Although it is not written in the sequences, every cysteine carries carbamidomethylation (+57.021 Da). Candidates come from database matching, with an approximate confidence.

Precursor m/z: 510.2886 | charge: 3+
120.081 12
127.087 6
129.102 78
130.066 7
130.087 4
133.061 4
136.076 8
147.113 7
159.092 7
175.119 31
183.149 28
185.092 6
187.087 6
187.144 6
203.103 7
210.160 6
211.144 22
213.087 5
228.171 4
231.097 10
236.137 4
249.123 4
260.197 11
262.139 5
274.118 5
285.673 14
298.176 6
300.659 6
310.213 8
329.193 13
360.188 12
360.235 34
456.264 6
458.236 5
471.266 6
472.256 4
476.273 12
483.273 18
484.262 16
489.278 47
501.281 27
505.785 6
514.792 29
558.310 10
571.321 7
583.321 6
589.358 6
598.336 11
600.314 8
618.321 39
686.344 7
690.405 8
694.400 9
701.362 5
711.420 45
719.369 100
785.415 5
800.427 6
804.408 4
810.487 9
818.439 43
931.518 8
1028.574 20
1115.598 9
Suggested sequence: KVWSPLVTEEGKR
Certainty: 99%
Modified residues: none
Monoisotopic mass: 1527.8409 Da
Error: +2.0 ppm
Intensity explained: 68%
Bonds covered: 10 of 12
Protein match: PDZ and LIM domain protein 1 (PDLIM1, O00151)
Organism: Homo sapiens
Precursor neutral mass: 1527.844 Da
Ion assignments:
159.09	Imm-W
175.12	y1+
185.09	int(SP)
203.10	int(TE-CO)
210.16	b2-H2O+
211.14	b2-NH3+
213.09	int(TE-H2O)
228.17	b2+
231.10	int(TE)
236.14	y4-H2O++
274.12	int(WS)
298.18	int(SPL)
300.66	y5-H2O++
310.21	int(PLV)
360.19	y6++
360.24	y3+
471.27	y4-H2O+
472.26	y4-NH3+
483.27	b4-H2O+
489.28	y4+
501.28	b4+
505.79	y9-H2O++
514.79	y9++
558.31	y10++
598.34	b5+
600.31	y5-H2O+
618.32	y5+
694.40	b6-NH3+
701.36	y6-H2O+
711.42	b6+
719.37	y6+
800.43	y7-H2O+
810.49	b7+
818.44	y7+
931.52	y8+
1028.57	y9+
1115.60	y10+

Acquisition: Sampled organism(s): Homo sapiens. Fragmentation = HCD.